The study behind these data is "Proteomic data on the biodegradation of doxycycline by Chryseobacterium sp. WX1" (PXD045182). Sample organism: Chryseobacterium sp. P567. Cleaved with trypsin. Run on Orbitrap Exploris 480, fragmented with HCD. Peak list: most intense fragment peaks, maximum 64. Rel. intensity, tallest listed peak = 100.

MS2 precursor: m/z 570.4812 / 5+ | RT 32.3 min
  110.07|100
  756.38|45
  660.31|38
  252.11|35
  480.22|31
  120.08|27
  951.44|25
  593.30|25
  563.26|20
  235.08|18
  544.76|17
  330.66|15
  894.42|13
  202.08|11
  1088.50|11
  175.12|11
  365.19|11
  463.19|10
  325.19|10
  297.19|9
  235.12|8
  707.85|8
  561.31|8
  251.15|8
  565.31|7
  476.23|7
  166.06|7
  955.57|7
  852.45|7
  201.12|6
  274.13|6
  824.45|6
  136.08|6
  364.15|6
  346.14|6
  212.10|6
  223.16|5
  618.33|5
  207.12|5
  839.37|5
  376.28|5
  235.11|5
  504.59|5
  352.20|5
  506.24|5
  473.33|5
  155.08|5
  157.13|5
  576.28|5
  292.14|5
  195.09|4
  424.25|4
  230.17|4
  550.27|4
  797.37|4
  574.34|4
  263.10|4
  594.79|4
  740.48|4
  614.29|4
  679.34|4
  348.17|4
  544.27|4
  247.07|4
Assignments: y1 = 175.12, y4 = 506.24, y5 = 563.26, y6 = 660.31, y6++ = 330.66, y7 = 797.37, y8 = 894.42, y9 = 951.44, y9++ = 476.23, y10 = 1088.50, y10++ = 544.76, y13++ = 679.34, y14++ = 707.85, y15++ = 756.38, y15+++ = 504.59, y16+++ = 550.27, b2 = 252.11, b3 = 365.19, b4 = 480.22, b5 = 593.30, b7 = 839.37, b2-NH3 = 235.08, b3-NH3 = 348.17, b4-NH3 = 463.19, b5-NH3 = 576.28, a5 = 565.31, int. PG = 155.08, int. HG = 195.09, int. HP-CO = 207.12, int. PGG = 212.10, int. HI-CO = 223.16, int. DF-CO = 235.11, int. HP = 235.12, int. MD = 247.07, int. HI = 251.15, int. DF = 263.10, int. HPG = 292.14, int. PGGI = 325.19, int. DFT-H2O = 346.14, int. TLH = 352.20, int. DFT = 364.15, int. PGGIV = 424.25, int. PGGIVH = 561.31, immonium H = 110.07, immonium F = 120.08
Likeliest peptide: NHIDLMDFTLHPGGIVHGPHPGAMER
Probability correct: 99%
Lower-ranked matches: none
Chemical formula: C125H190N38O35S2 | Theoretical neutral mass: 2847.3697 Da | Explained intensity: 85% | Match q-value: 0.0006 | Precursor neutral mass: 2847.370 Da | Order not shown by the fragments: N1-H2, M6-D7, F8-L10, G14-V16, A23-E25